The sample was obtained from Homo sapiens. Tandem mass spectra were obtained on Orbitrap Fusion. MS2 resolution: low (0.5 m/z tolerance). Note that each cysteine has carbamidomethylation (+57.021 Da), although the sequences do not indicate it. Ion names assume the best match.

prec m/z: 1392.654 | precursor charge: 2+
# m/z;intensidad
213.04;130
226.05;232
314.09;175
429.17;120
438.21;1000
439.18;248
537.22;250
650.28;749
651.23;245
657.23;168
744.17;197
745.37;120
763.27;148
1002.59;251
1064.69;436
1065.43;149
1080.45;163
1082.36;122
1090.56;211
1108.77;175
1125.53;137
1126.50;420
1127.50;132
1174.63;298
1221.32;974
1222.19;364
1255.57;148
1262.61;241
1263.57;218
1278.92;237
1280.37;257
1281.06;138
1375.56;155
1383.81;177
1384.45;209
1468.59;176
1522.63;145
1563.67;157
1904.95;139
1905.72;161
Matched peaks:
- 226.05: y2
- 438.21: y4
- 650.28: y6
- 763.27: y7
- 1126.50: y10
- 1262.61: y11
- 1563.67: y13
- 1904.95: y16
- 1064.69: y18++
- 1278.92: y22++
- 657.23: b6
- 744.17: b7
- 1522.63: b13
- 1221.32: y21++ or b11
- 1383.81: prec-H2O++
- 439.18: y4 iso1
- 651.23: y6 iso1
- 1127.50: y10 iso1
- 1263.57: y11 iso1
Putative peptide: IDDPTDSK(+8.01)PEDWDK(+8.01)PEHIPDPDAK(+8.01) (99%)
Chemical formula: C102[13C]18H178N24[15N]6O45 | Monoisotopic mass: 2783.2988 Da | Matched intensity: 62% | Source protein: Calreticulin (CALR, P27797) | Residues: 225-248 | Taxon: Homo sapiens | Measured neutral mass: 2783.293 Da | Stretches of unproven order: I1-D2, D3-D6, P9-D11, W12-D13, P15-H17, P19-D20, P21-D22, A23-K24